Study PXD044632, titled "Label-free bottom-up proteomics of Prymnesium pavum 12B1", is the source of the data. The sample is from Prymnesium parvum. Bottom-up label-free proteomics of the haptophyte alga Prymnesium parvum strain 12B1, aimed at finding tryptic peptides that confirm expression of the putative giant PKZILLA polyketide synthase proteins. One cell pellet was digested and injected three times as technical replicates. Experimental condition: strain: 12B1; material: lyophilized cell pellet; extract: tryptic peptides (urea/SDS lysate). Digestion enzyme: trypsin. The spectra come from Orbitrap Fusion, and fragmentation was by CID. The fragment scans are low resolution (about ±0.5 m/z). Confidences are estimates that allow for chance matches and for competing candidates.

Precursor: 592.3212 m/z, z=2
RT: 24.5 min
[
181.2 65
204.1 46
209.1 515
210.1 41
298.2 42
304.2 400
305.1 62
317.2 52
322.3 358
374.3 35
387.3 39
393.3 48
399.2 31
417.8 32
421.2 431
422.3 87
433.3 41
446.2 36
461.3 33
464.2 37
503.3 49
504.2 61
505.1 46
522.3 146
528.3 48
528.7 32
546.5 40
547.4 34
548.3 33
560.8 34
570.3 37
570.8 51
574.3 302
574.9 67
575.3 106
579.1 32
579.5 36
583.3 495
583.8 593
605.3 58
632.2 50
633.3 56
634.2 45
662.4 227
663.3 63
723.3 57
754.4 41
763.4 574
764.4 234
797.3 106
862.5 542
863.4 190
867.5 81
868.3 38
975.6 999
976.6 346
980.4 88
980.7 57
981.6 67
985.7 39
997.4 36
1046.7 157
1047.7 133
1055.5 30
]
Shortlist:
* HALVTGGSSGIGK	high, 99%
Mods: none | Molecular formula: C50H86N16O17 | Bond coverage: 10 of 12 | Source protein: 3-dehydrosphinganine reductase (AB1Y20_012613, A0AB34ILY6) | Position in protein: 33-45 | Order not shown by the fragments: G7-S8, G12-K13
Fragment annotation:
y(2): 204.1
y(3): 317.2
y(4): 374.3
y(5): 461.3
y(7): 605.3
y(8): 662.4
y(9): 763.4
y(10): 862.5
y(11): 975.6
y(12): 1046.7
b(2): 209.1
b(3): 322.3
b(4): 421.2
b(5): 522.3
b(6): 579.5
b(8): 723.3
b(10): 867.5
b(11): 980.4
b(3)-H2O: 304.2
b(5)-H2O: 504.2
a(2): 181.2
a(4): 393.3
precursor-H2O^2: 583.8
b(4) 13C: 422.3
y(8) 13C: 663.3
y(9) 13C: 764.4
y(10) 13C: 863.4
b(10) 13C: 868.3
y(11) 13C: 976.6